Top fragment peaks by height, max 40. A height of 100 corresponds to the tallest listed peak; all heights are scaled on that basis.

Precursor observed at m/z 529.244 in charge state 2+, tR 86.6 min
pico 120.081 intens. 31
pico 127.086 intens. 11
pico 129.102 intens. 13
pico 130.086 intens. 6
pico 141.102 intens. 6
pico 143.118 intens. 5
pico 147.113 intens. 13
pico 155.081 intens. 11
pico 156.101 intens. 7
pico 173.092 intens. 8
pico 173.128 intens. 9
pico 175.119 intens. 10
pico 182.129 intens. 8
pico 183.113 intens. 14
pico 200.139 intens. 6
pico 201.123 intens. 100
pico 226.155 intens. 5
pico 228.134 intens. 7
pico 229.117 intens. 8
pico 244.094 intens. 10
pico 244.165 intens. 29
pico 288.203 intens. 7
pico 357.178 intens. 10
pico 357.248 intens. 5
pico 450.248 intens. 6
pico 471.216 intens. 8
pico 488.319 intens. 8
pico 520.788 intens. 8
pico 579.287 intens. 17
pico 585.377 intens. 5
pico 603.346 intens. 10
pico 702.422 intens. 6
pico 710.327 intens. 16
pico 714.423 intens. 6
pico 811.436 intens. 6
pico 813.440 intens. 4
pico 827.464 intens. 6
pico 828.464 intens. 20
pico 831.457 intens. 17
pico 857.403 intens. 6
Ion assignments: {"120.081": "immonium F", "579.287": "y4", "710.327": "y5", "175.119": "y1", "173.092": "a2", "857.403": "y6", "450.248": "y3"}
Proposed sequence: EAFMEQFR (99%)
Mods: none
Molecular formula: C47H68N12O14S
Theoretical neutral mass: 1056.4699 Da
Intensity explained: 19%
Backbone bonds with an ion: 5 of 7
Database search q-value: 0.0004
Protein: Tubulin gamma-1 chain (Tubg1, P83887)
Measured neutral mass: 1056.473 Da
Order not shown by the fragments: E1-A2, Q6-F7
Likely interfering peptide: QVEVDLLSR, charge 2, m/z 529.79; its peaks: b2 228.134, b3 357.178, y4 488.319, y5 603.346, y7 831.457

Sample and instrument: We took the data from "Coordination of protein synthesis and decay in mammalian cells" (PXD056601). The sample analysed here came from Mus musculus. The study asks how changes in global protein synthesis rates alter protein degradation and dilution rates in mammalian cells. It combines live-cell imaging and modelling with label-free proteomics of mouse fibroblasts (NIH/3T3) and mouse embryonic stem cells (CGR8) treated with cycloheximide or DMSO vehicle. Proteolysis was carried out with trypsin. Fragmentation by HCD; spectra measured on Orbitrap Exploris 480.